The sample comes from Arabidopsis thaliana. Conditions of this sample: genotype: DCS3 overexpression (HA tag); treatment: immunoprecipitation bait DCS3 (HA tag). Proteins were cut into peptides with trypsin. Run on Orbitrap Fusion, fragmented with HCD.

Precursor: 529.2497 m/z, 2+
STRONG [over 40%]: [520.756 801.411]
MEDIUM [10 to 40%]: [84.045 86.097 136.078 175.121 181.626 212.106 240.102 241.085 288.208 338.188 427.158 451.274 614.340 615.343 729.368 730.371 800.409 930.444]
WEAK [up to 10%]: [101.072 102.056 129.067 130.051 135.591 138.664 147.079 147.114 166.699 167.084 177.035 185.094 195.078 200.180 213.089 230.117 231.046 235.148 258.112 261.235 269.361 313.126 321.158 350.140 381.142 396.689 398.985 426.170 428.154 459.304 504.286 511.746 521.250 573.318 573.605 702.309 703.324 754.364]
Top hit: QEADYIYR (prob. 99%)
Monoisotopic mass: 1056.4876 Da; Error: -2.6 ppm; Observed mass: 1056.485 Da; Order not shown by the fragments: Q1-E2
Fragment ions: 136.078 immonium Y | 338.188 y2 | 614.340 y4 | 451.274 y3 | 175.121 y1 | 84.045 immonium E-H2O | 241.085 b2-NH3 | 86.097 immonium L/I | 240.102 b2-H2O | 729.368 y5 | 800.409 y6 | 427.158 b4-NH3 | 230.117 a2 | 321.158 y2-NH3 | 258.112 b2 | 101.072 a1 | 350.140 int ADY | 102.056 immonium E | 426.170 b4-H2O